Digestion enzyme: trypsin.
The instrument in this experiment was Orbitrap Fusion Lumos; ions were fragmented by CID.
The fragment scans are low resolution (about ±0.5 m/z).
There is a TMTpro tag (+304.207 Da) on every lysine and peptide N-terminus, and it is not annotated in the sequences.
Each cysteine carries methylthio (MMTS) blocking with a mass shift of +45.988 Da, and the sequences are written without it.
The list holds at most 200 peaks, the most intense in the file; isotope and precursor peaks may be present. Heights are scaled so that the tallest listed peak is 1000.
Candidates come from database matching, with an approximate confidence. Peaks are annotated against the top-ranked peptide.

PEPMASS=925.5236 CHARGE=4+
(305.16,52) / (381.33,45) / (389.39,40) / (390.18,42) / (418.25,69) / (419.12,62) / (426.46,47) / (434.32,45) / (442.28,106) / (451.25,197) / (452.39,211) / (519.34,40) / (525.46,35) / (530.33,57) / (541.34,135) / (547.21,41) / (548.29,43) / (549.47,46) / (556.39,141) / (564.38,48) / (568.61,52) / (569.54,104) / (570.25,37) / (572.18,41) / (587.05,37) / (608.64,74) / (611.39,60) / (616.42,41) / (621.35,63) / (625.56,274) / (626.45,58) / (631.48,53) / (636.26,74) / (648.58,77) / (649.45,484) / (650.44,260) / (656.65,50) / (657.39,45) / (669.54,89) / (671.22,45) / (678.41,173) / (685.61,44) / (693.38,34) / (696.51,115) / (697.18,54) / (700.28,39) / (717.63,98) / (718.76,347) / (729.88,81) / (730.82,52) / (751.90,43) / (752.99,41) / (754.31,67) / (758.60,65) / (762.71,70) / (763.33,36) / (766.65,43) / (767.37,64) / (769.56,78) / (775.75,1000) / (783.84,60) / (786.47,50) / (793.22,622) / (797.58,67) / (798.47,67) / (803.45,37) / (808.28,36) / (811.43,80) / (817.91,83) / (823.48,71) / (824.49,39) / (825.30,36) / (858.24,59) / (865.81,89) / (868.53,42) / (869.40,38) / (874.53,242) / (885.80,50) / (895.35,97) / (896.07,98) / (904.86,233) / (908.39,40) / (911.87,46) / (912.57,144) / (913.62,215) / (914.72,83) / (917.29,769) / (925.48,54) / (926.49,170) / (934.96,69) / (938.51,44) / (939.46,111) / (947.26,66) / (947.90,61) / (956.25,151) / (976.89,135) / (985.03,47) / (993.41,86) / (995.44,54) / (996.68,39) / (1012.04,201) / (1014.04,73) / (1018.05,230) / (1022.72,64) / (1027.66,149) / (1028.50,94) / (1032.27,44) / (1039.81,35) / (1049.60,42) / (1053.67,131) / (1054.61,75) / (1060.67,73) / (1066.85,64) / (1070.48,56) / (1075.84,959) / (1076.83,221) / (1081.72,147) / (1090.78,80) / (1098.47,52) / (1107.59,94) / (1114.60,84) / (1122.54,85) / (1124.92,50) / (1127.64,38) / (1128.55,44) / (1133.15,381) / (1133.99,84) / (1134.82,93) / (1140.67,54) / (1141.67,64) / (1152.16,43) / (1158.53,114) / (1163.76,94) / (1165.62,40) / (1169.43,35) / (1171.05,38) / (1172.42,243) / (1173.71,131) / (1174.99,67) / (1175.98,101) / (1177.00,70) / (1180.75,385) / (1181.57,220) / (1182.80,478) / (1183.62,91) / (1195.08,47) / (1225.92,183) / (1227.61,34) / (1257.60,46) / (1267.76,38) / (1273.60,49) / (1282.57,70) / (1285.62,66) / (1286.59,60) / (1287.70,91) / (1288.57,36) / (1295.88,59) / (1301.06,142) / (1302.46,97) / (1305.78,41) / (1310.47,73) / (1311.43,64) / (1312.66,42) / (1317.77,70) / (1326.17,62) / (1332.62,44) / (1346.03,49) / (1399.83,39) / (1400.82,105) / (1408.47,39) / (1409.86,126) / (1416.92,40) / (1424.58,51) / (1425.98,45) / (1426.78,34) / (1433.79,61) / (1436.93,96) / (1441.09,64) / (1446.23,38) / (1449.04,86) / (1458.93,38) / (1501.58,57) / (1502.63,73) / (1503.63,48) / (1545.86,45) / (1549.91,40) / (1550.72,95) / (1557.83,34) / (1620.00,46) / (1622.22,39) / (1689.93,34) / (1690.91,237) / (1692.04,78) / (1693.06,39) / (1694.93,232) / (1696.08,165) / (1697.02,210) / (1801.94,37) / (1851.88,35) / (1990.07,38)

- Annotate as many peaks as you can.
  y1	451.25
y4++	541.34
b6++	625.56
y3	649.45
y3 13C	650.44
y13+++	717.63
b7++	718.76
y7++	729.88
b8++	775.75
b10++	874.53
y10++	895.35
b11++	956.25
y11++	976.89
b4	1049.60
y13++	1075.84
y4	1081.72
y15++	1225.92
y7	1458.93
b8	1549.91

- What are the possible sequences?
  * NKPTSLWNPTYGSWFTEKPTK, probability 0.99

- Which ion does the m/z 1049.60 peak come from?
  The peak at m/z 1049.60 is assigned to b4, which represents the first 4 residues (NKPT), charge 1+.

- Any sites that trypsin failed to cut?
  None present.

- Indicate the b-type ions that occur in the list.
  b4, b6, b7, b8, b10 and b11.

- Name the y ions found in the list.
  y1, y3, y4, y7, y10, y11, y13 and y15.